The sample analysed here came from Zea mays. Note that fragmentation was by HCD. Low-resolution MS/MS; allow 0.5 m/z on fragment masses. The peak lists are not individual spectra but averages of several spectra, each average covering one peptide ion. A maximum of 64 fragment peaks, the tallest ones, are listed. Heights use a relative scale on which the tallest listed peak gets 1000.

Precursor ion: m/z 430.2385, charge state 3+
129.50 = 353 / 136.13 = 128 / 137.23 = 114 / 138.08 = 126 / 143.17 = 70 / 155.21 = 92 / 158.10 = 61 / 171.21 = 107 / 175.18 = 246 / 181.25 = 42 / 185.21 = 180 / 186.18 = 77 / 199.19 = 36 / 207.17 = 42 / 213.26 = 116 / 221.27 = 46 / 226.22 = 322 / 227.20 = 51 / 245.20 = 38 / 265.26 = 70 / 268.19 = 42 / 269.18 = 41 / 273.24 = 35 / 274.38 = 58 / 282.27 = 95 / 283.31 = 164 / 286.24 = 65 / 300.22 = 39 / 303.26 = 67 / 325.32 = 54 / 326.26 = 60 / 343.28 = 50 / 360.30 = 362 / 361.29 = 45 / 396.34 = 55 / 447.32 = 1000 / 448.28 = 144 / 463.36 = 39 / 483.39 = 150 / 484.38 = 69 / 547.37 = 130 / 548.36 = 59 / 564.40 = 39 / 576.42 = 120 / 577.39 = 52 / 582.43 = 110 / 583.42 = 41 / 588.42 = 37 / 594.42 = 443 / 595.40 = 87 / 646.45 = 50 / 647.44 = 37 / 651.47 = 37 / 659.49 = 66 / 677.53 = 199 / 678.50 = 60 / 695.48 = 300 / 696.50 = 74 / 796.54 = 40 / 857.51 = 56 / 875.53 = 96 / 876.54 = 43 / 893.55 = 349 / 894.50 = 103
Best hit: LGPKPTTFSGQR - very strong, 99%
Modifications: none; Matched intensity: 53%; Backbone bonds with an ion: 10 of 11; Stretches of unproven order: none
Assigned peaks:
175.18: y1 +R
303.26: y2 +Q
360.30: y3 +G
447.32: y4 +S
594.42: y5 +F
796.54: y7 +TT
893.55: y8 +P
588.42: y11^2 +GPK
171.21: b2 +LG
268.19: b3 +P
396.34: b4 +K
286.24: y2-NH3
343.28: y3-NH3
875.53: y8-H2O
677.53: b7-H2O
143.17: a2
576.42: y5-H2O or b6-H2O
695.48: y6 or b7
361.29: y3 13C
448.28: y4 13C
595.40: y5 13C
894.50: y8 13C